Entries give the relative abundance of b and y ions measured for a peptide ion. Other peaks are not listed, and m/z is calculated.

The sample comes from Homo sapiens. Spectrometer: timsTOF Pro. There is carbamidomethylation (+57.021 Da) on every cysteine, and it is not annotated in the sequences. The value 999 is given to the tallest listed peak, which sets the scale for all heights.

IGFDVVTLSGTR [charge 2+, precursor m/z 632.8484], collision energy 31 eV
333.188 373 y3
420.220 999 y4
433.208 683 b4
532.277 493 b5
533.304 525 y5
631.345 626 b6
634.352 588 y6
733.420 658 y7
832.489 316 y8
845.477 278 b8
947.516 746 y9
1151.605 285 y11

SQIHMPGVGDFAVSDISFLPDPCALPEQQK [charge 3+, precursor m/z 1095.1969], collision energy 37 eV
629.325 879 y5
641.808 478 y11++
771.885 717 y13++
827.898 673 b16++
850.424 825 b8
944.949 771 b18++
1001.491 999 b19++
1107.530 803 b21++
1328.133 727 b25++

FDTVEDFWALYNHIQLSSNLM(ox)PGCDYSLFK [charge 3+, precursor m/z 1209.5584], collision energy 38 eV
263.103 724 b2
407.265 312 y3
657.361 889 y5
854.357 504 b7
1086.492 596 y9
1141.032 999 b19++
1224.557 110 b10
1346.612 293 y11

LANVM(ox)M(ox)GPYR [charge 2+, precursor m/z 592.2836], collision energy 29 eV
299.171 503 b3
398.240 261 b4
435.235 365 y3
492.257 999 y4
545.275 522 b5
639.292 258 y5
786.327 338 y6
846.385 173 b8
885.396 211 y7
999.439 411 y8

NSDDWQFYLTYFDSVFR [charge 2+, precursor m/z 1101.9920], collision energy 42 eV
421.256 768 y3
432.136 734 b4
508.288 307 y4
618.215 862 b5
746.274 811 b6
770.383 444 y6
893.342 359 b7
933.446 999 y7
1034.494 632 y8
1147.578 435 y9
1169.490 555 b9
1270.537 529 b10
1310.642 299 y10
1433.601 213 b11

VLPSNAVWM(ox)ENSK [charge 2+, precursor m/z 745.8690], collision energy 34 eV
477.230 485 y4
511.287 592 b5
582.325 412 b6
624.266 999 y5
681.393 383 b7
810.345 407 y6
909.413 791 y7
980.451 315 y8
1094.494 112 y9
1181.526 247 y10
1278.578 242 y11

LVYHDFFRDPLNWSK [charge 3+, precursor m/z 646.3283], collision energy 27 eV
234.145 719 y2
420.224 559 y3
534.267 519 y4
597.291 911 b9++
628.309 855 b5
645.817 80 b10++
647.351 384 y5
655.338 999 y10++
702.359 719 b11++
712.852 991 y11++
744.404 703 y6
759.380 951 b12++
781.381 767 y12++
852.420 344 b13++
862.913 599 y13++
895.936 551 b14++
912.447 591 y14++
1309.669 168 y10

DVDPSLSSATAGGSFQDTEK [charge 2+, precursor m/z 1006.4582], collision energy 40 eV
330.130 871 b3
492.230 425 y4
514.214 594 b5
620.289 635 y5
627.298 331 b6
714.330 472 b7
767.357 999 y6
801.362 270 b8
854.389 378 y7
872.400 432 b9
911.411 398 y8
968.432 419 y9
973.447 243 b10
1039.469 432 y10
1044.484 614 b11
1140.517 324 y11
1211.554 742 y12
1245.559 216 b14
1298.586 223 y13
1385.618 317 y14

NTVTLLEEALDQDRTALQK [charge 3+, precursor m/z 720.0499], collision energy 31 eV
216.098 394 b2
315.166 343 b3
416.214 133 b4
459.293 320 y4
529.298 254 b5
629.841 367 y11++
642.382 312 b6
694.362 472 y12++
758.884 999 y13++
771.425 289 b7
815.426 379 y14++
871.968 418 y15++
922.492 207 y16++
959.527 265 y8
972.026 375 y17++
1187.638 367 y10

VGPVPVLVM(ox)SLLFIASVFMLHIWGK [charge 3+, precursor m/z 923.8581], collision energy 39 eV
254.150 805 b3
503.298 999 y4
640.357 216 y5
1031.550 410 y8
1054.575 791 y18++
1160.652 295 y20++
1221.728 302 b12

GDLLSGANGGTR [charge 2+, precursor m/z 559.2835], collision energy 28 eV
390.210 270 y4
486.256 790 b5
504.252 601 y5
575.290 574 y6
614.314 580 b7
632.311 560 y7
719.343 999 y8